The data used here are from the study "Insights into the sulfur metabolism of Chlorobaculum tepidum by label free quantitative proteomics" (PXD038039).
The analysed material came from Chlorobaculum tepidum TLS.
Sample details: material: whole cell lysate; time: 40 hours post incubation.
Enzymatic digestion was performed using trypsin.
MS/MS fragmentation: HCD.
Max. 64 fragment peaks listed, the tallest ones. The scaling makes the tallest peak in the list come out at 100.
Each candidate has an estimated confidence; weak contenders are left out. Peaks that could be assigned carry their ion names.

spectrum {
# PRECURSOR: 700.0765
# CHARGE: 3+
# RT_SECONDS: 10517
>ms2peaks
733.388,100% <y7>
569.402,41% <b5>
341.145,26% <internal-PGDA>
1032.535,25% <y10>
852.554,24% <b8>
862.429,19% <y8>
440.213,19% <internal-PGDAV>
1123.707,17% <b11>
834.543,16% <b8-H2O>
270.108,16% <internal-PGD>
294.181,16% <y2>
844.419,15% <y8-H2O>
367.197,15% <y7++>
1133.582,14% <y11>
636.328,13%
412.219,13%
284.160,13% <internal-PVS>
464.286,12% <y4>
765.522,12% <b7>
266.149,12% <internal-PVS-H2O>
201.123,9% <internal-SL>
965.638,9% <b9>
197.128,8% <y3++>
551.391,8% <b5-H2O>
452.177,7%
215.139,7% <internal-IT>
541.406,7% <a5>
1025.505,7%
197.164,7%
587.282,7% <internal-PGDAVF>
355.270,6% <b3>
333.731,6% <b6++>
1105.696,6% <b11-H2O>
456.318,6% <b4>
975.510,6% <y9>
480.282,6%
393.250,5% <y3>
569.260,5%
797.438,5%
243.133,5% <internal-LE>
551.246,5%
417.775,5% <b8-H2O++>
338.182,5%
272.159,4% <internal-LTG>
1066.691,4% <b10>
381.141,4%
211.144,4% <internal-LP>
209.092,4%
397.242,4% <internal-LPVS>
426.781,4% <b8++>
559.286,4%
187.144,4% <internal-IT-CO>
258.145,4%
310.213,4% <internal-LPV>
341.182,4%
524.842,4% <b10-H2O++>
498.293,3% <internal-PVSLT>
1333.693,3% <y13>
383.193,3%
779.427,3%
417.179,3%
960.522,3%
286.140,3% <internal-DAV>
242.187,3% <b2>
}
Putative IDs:
1) KIITLPVSLTGLEPGDAVFK (0.99)
Modifications: none; Formula: C98H164N22O28; Theoretical neutral mass: 2097.2085 Da; Explained intensity: 84%; Bond coverage: 15 of 19; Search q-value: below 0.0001; Neutral mass: 2097.208 Da; Order taken from the database: K1-I2, P14-D16, F19-K20